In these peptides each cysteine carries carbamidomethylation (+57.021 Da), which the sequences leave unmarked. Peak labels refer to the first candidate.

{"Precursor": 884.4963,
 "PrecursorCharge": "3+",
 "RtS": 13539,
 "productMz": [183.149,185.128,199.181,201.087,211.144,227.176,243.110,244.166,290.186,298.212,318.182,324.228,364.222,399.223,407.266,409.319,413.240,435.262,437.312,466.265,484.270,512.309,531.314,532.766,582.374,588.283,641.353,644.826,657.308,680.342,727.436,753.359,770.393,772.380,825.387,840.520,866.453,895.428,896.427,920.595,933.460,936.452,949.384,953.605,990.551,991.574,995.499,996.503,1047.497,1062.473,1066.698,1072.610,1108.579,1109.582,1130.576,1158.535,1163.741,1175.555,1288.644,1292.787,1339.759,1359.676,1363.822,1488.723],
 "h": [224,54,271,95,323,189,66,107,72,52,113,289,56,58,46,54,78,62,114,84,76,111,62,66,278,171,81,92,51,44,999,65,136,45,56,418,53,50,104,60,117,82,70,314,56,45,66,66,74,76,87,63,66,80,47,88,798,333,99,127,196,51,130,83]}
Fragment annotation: 244.166 y(2) +PK | 531.314 y(5) +SSL | 727.436 y(7) +PV | 364.222 y(7)++ | 840.520 y(8) +I | 953.605 y(9) +I | 1066.698 y(10) +L | 1163.741 y(11) +P | 582.374 y(11)++ | 1292.787 y(12) +E | 1363.822 y(13) +A | 227.176 b(2) +LI | 298.212 b(3) +A | 413.240 b(4) +D | 512.309 b(5) +V | 641.353 b(6) +E | 770.393 b(7) +E | 933.460 b(8) +Y | 1047.497 b(9) +N | 1175.555 b(10) +Q | 1288.644 b(11) +L | 1359.676 b(12) +A | 1488.723 b(13) +E | 1158.535 b(10)-NH3 | 199.181 a(2) | 183.149 PL-CO internal | 185.128 IA internal | 201.087 AE internal | 211.144 PL internal | 243.110 NQ internal | 324.228 PLI internal | 399.223 IADV internal | 437.312 PLII internal
Best match: LIADVEEYNQLAEPLIIPVSSLPK
Match confidence: probable
Not ruled out: none found
Formula: C122H199N27O38 | Theoretical neutral mass: 2650.4469 Da | Explained intensity: 74% | Cleavages seen: 18 of 23 | Measured neutral mass: 2650.467 Da | Order not fixed by the main ion series: P18-V19, S20-L22, P23-K24

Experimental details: Sample conditions: organism: Synechococcus; treatment: cyanophage infection. Peptides were produced with trypsin as the protease. Instrument = Q Exactive; fragmentation = HCD.